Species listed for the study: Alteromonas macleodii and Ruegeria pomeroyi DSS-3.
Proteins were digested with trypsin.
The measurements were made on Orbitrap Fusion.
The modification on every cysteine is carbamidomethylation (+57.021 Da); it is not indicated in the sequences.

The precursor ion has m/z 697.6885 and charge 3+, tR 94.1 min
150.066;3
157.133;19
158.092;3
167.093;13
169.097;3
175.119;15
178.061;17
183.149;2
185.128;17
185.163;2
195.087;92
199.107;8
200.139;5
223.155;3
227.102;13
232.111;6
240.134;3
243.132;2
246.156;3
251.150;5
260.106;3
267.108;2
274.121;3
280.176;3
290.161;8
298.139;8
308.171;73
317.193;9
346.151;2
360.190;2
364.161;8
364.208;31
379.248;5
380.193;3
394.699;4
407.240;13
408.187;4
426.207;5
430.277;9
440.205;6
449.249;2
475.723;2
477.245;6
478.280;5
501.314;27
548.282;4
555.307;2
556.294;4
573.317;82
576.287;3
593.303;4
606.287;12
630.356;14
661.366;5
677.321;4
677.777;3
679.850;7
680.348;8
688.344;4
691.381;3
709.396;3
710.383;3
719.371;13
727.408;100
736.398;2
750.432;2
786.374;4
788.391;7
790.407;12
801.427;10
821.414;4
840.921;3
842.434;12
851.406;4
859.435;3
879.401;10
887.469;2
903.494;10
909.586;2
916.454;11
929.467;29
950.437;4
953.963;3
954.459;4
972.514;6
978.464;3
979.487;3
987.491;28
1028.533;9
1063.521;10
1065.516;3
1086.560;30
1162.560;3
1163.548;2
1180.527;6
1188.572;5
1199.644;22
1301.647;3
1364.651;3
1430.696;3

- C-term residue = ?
  It is arginine (R).

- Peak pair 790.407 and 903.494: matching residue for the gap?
  Subtraction gives 113.087, which matches the residue mass of leucine or isoleucine (L/I) (113.084).

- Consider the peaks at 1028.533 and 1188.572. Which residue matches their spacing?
  Observed difference: 160.039. Matching residue: cysteine (C) with carbamidomethylation. Residue mass: 160.031.

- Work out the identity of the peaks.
  175.12: y1 | 246.16: y2 | 317.19: y3 | 430.28: y4 | 501.31: y5 | 630.36: y6 | 727.41: y7 | 364.21: y7(2+) | 842.43: y8 | 929.47: y9 | 1028.53: y10 | 1188.57: y11 | 1301.65: y12 | 1430.70: y13 | 840.92: y15(2+) | 953.96: y17(2+) | 185.13: b2 | 548.28: b5 | 661.37: b6 | 790.41: b7 | 903.49: b8 | 1063.52: b9 | 1364.65: b12 | 158.09: y1-17 | 709.40: y7-18 | 710.38: y7-17 | 157.13: a2 | 298.14: APE internal | 346.15: PEH-18 internal | 364.16: PEH internal | 380.19: EHL internal | 477.25: PEHL internal | 606.29: PEHLE internal | 719.37: PEHLEL internal | 954.46: y17(2+) M+1

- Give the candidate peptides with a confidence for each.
  IAPEHLELCVSDPEALAAR
Match confidence: confident, 99%
Probable second peptide in the scan: GHLVADLDPLGMR (2+), giving 195.09: b2 | 308.17: b3 | 407.24: b4 | 478.28: b5 | 573.32: y5 | 593.30: b6 | 688.34: y6 | 801.43: y7 | 821.41: b8 | 916.45: y8 | 987.49: y9 | 1086.56: y10 | 1199.64: y11